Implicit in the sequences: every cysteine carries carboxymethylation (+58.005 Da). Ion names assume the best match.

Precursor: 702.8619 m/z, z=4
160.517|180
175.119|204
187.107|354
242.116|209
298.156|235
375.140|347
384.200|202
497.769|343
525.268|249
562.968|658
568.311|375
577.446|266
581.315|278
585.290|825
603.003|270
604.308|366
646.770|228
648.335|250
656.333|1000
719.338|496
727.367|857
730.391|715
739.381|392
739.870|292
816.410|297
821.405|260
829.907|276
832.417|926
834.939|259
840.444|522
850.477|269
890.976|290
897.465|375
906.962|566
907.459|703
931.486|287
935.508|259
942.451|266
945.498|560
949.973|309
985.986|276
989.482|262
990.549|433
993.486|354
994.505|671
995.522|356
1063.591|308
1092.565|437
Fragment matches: [(242.116, "internal PGS"), (497.769, "y10^2+"), (568.311, "internal PGSIVN"), (585.290, "y5"), (656.333, "y6"), (727.367, "y7"), (739.381, "y14-17^2+"), (832.417, "y16-17^2+"), (840.444, "y8"), (897.465, "y9"), (949.973, "y18^2+"), (993.486, "y19^2+"), (994.505, "y10")]
Best candidate: GVPGSIVNVSSMVSHVTYPGLAAYSSTK
ID confidence: good
PTMs: none
Elemental formula: C124H198N32O40S
Cleavages seen: 8 of 27
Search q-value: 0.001
Organism: Sus scrofa
Neutral mass: 2807.418 Da
Stretches of unproven order: G1-V9, S11-Y18, Y24-K28

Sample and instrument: The material is from Sus scrofa. Conditions of this sample: material: vocal fold; treatment: decellularized. Proteolysis: trypsin. The instrument was Orbitrap Fusion.